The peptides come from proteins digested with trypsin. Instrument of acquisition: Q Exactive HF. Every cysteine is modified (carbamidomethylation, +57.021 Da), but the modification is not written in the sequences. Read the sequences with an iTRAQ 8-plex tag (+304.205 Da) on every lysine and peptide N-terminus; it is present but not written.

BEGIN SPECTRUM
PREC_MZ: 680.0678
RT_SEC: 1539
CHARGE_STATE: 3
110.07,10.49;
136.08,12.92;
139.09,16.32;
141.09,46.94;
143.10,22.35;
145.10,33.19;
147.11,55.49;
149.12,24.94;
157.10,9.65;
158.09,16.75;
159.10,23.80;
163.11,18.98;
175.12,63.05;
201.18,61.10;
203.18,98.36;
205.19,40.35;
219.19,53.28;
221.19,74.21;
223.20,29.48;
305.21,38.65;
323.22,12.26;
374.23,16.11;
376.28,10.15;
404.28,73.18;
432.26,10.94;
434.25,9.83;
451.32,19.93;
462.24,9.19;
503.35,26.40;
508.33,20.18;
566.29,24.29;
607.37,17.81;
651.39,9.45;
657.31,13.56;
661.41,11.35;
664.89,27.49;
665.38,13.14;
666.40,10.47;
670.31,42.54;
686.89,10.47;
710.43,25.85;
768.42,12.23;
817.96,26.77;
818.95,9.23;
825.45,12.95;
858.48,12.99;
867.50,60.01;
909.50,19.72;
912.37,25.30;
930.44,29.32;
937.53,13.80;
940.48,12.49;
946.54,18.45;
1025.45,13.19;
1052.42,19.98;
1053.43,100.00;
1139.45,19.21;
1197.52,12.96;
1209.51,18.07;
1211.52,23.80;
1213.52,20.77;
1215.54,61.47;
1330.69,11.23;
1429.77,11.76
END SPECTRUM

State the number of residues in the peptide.
Residues: 10.

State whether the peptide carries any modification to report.
Modifications to report: none.

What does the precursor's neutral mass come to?
With 1.00728 as the proton mass, (m/z − 1.00728) × 3 = 2037.182 Da.

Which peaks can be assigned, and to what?
* 404.28 = b1
* 305.21 = cleaved tag
* 664.89 = b6++
* 817.96 = y9++
* 503.35 = b2
* 710.43 = y4
* 508.33 = y2
* 451.32 = y1
* 607.37 = b5++
* 825.45 = y5
* 136.08 = imm Y
* 940.48 = y6
* 768.42 = y8++
* 686.89 = y7++
* 666.40 = b3
* 376.28 = a1
* 462.24 = y6-NH3++

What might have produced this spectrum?
VVYKDDTTGK
ID confidence: 99%
Alternatives: none close

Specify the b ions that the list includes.
b1, b2, b3, b5 and b6.